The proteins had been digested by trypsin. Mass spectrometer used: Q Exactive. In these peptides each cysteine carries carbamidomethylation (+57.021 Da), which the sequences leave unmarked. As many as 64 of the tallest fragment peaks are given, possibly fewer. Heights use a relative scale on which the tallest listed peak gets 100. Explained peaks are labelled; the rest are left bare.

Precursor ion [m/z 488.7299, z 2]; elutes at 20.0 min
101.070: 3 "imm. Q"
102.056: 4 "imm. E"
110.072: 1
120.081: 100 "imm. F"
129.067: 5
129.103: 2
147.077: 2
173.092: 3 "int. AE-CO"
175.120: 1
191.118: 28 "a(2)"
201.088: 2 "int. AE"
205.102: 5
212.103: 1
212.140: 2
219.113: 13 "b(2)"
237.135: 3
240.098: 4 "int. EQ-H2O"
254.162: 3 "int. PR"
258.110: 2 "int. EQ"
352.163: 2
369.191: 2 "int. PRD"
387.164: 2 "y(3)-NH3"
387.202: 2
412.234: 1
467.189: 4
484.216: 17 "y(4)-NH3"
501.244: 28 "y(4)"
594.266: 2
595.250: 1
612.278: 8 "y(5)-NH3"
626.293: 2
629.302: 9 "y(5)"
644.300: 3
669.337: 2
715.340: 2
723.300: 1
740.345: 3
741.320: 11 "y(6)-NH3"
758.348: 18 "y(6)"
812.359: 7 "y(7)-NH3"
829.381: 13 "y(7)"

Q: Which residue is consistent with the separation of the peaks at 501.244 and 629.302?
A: Gap of 128.058 observed, consistent with residue mass 128.059 for glutamine (Q).

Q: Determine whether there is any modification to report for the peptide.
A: No modifications to list.

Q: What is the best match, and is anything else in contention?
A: {"FAEQPRDN": 0.99}